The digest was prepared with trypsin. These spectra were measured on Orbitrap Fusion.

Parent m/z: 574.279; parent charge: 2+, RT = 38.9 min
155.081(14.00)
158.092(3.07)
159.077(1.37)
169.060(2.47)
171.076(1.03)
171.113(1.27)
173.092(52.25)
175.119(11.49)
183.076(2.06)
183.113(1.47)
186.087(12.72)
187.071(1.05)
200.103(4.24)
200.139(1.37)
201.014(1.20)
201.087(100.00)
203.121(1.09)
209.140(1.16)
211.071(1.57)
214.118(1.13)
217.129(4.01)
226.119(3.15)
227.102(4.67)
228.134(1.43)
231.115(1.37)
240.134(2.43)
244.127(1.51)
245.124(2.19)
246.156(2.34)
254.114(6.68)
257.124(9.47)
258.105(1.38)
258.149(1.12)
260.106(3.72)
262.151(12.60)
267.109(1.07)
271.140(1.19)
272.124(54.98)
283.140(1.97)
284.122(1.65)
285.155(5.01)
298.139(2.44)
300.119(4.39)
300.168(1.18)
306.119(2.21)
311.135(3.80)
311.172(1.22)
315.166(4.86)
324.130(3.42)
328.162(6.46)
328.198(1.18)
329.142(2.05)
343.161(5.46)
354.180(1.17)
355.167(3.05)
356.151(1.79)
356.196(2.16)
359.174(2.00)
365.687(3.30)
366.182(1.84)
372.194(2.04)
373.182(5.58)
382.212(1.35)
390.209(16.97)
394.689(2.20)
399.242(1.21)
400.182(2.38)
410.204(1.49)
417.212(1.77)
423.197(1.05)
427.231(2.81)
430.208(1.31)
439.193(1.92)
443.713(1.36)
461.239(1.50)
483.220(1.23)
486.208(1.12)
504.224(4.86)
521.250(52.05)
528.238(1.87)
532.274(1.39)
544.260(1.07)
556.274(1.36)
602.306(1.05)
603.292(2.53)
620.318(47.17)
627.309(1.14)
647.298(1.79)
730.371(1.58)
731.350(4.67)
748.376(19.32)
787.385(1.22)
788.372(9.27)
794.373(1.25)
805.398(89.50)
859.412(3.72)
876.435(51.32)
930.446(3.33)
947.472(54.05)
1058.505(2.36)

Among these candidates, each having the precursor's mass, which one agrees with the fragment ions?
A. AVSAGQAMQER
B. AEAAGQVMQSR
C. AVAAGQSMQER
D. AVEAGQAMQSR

Choice B (AEAAGQVMQSR).

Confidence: 99%
Fragment ions:
y1	175.119
y2	262.151
y3	390.209
y4	521.250
y5	620.318
y6	748.376
y7	805.398
y8	876.435
y9	947.472
b2	201.087
b3	272.124
b4	343.161
b5	400.182
b6	528.238
b7	627.309
y1-NH3	158.092
y2-NH3	245.124
y3-NH3	373.182
y4-NH3	504.224
y5-H2O	602.306
y5-NH3	603.292
y6-H2O	730.371
y6-NH3	731.350
y6-H2O 2+	365.687
y6-NH3 2+	366.182
y7-H2O	787.385
y7-NH3	788.372
y7-NH3 2+	394.689
y8-NH3	859.412
y8-NH3 2+	430.208
y9-NH3	930.446
y10-H2O	1058.505
b2-H2O	183.076
b3-H2O	254.114
a2	173.092
a3	244.127
a4	315.166
int. GQ	186.087
int. AAG	200.103
int. QV-CO	200.139
int. VM-CO	203.121
int. QV	228.134
int. VM	231.115
int. AGQ	257.124
int. MQ	260.106
int. GQV	285.155
int. AAGQ	328.162
int. EAAG	329.142
int. QVM	359.174
Apparently also in the isolation window: GEHVDKQEFDAANEK/3 at m/z 572.93, with b2 187.071, b3 324.130, b4 423.197, y4 461.239, y5 532.274, y6 647.298, b7 794.373